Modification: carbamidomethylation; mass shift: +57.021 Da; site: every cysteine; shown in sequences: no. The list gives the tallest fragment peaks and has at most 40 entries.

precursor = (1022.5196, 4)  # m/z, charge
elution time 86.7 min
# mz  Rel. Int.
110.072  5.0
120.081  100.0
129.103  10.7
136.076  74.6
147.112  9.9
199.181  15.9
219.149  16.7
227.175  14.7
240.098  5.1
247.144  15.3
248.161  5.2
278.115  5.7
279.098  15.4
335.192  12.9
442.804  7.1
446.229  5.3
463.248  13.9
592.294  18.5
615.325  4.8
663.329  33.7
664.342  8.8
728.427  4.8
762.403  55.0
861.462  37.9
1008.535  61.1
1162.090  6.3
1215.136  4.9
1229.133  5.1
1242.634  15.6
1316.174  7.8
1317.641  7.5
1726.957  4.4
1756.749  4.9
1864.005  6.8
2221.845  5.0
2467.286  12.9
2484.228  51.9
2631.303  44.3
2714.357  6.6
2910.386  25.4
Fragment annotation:
* 147.112 = y1
* 248.161 = y2
* 335.192 = y3
* 463.248 = y4
* 592.294 = y5
* 663.329 = y6
* 762.403 = y7
* 861.462 = y8
* 1008.535 = y9
* 227.175 = b2
* 615.325 = b6
* 728.427 = b7
* 1726.957 = b16
* 1864.005 = b17
* 2484.228 = b23
* 1242.634 = b23++
* 2631.303 = b24
* 1316.174 = b24++
* 129.103 = y1-H2O
* 446.229 = y4-NH3
* 1162.090 = b21-NH3++
* 199.181 = a2
* 219.149 = int. VF-CO
* 247.144 = int. VF
* 279.098 = int. YD
* 110.072 = imm(H)
* 120.081 = imm(F)
* 136.076 = imm(Y)
Suggested sequence: LLETTGLIDKLTDLEAHPESYSGFYDAVFVVAEQSTK (confidence 0.90)
Mods: none
Molecular formula: C185H284N42O62
Calculated mass: 4086.0361 Da
Explained intensity: 87%
Bonds covered: 16 of 36
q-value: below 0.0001
Protein: Uncharacterized protein (TPHV1_310012, A0A0B7GV42)
Neutral mass: 4086.049 Da
Order not fixed by the main ion series: E3-G6, I8-A16, P18-G23, Y25-V28

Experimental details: Sample details: material: cell pellet. The digest was prepared with trypsin. Instrument for these spectra: Q Exactive.